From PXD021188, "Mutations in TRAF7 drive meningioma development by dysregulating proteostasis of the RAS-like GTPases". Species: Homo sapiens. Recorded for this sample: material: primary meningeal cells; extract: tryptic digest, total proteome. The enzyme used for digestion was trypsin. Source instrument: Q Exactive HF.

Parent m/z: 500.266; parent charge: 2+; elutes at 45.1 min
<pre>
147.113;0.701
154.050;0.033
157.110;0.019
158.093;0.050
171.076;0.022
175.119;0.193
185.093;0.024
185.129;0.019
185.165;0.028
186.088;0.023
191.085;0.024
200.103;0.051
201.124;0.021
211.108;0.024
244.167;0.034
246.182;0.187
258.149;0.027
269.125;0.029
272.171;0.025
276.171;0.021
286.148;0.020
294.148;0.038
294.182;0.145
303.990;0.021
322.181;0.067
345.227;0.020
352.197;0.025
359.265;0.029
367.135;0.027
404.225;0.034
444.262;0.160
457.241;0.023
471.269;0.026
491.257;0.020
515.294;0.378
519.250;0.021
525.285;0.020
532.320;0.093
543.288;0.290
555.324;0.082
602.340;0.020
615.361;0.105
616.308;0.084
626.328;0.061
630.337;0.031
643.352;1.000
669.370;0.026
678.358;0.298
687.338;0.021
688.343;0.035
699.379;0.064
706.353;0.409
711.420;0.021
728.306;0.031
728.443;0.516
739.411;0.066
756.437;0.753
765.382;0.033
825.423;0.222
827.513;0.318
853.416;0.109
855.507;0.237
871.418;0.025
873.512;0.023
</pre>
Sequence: ERGTVYFK
Certainty: 95%
Competing matches: none
Modifications: none
Formula: C46H70N12O13
Theoretical neutral mass: 998.5185 Da
Bonds covered: 4 of 7
Protein: Peptidyl-prolyl cis-trans isomerase FKBP4 (FKBP4, Q02790)
Taxon: Homo sapiens
Neutral mass: 998.517 Da
Residues the ladder does not order: E1-R2, G3-V5
Marked peaks:
- 147.113: y1+
- 706.353: b6+
- 515.294: a5+
- 678.358: a6+
- 543.288: b5+
- 825.423: a7+
- 294.182: y2+
- 853.416: b7+
- 688.343: b6-H2O+
- 269.125: b2-NH3+
- 457.241: y3+
- 276.171: y2-H2O+
- 491.257: p-H2O++
- 286.148: b2+
- 525.285: b5-H2O+